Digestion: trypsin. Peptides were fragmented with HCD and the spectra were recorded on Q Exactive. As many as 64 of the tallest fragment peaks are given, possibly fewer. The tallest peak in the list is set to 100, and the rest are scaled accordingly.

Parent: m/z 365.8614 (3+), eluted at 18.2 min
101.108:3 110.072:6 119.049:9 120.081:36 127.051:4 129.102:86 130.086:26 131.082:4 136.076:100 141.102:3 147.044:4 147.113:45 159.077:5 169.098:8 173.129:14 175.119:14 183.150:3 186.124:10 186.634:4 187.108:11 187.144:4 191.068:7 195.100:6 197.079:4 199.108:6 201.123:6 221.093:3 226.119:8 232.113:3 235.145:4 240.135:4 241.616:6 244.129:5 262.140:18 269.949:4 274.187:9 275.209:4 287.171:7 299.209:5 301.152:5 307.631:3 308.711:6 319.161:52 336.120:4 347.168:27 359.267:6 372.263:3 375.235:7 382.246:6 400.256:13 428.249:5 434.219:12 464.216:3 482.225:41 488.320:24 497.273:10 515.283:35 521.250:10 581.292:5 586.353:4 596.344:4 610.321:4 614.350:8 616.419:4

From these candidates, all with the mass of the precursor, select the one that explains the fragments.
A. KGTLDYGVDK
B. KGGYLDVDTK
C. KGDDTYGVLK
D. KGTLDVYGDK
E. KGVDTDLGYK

Option D: KGTLDVYGDK. Tally of matched b and y ions: 7 for A, 2 for B, 4 for C, 11 for D and 2 for E.

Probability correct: 0.99
Interpreted peaks: {"136.076": "imm(Y)", "129.102": "y1-H2O", "319.161": "y3", "147.113": "y1", "482.225": "y4", "515.283": "b5", "130.086": "y1-NH3", "262.140": "y2", "400.256": "b4", "497.273": "b5-H2O", "186.124": "b2", "169.098": "b2-NH3", "614.350": "b6", "287.171": "b3", "241.616": "y4 2+", "382.246": "b4-H2O", "244.129": "y2-H2O", "301.152": "y3-H2O", "581.292": "y5", "159.077": "internal GT", "131.082": "internal GT-CO", "596.344": "b6-H2O", "586.353": "a6", "336.120": "internal YGD", "464.216": "y4-H2O", "372.263": "a4", "221.093": "internal YG", "101.108": "a1"}